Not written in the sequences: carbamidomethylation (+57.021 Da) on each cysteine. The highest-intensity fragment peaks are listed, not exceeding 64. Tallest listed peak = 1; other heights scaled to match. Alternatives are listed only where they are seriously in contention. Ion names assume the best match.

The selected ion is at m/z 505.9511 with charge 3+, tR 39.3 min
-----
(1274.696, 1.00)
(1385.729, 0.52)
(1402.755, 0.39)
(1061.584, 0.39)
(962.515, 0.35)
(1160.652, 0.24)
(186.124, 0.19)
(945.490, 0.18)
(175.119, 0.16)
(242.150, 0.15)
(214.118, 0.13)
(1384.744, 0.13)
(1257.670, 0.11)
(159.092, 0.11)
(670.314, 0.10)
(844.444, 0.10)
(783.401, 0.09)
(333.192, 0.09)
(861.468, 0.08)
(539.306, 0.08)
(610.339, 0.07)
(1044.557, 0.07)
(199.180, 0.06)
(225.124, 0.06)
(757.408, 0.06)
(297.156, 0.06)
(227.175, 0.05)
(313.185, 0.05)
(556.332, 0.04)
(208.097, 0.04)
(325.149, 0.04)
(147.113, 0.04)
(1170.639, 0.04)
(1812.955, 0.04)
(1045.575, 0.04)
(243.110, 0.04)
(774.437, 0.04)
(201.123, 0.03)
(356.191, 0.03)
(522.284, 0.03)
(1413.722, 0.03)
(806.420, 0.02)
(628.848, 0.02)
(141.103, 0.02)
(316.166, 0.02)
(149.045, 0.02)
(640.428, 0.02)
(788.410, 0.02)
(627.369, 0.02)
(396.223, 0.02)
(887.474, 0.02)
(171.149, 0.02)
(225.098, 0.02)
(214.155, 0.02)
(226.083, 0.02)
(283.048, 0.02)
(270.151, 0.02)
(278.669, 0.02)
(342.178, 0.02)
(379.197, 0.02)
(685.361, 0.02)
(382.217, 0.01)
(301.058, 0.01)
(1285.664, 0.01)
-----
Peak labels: y1 +R = 175.119, y4 +PQR = 556.332, y4^2 = 278.669, y5 +A = 627.369, y6 +F = 774.437, y7 +S = 861.468, y8 +T = 962.515, y9 +V = 1061.584, y10 +V = 1160.652, y11 +N = 1274.696, y12 +Q = 1402.755, b2 +IQ = 242.150, b3 +N = 356.191, y4-NH3 = 539.306, y5-NH3 = 610.339, y6-NH3 = 757.408, y7-NH3 = 844.444, y8-NH3 = 945.490, y9-NH3 = 1044.557, y11-NH3 = 1257.670, y11-H2O^2 = 628.848, y12-H2O = 1384.744, y12-NH3 = 1385.729, b2-NH3 = 225.124, a2 = 214.155, internal NV-CO = 186.124, internal VT = 201.123, internal NV = 214.118, internal QN = 243.110, internal APQ = 297.156, internal NVV = 313.185, internal FAP = 316.166, internal QNV = 342.178, internal PQR = 382.217
Suggested sequence: IQNVVTSFAPQRR - very strong
Formula: C66H110N22O19
Backbone bonds with an ion: 10 of 12
From protein: Laminin subunit beta-2 (LAMB2, P55268)
Position in protein: 108-120
Species: Homo sapiens
Observed mass: 1514.831 Da
Stretches of unproven order: P10-R12

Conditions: Derived from Homo sapiens. The digestion used trypsin.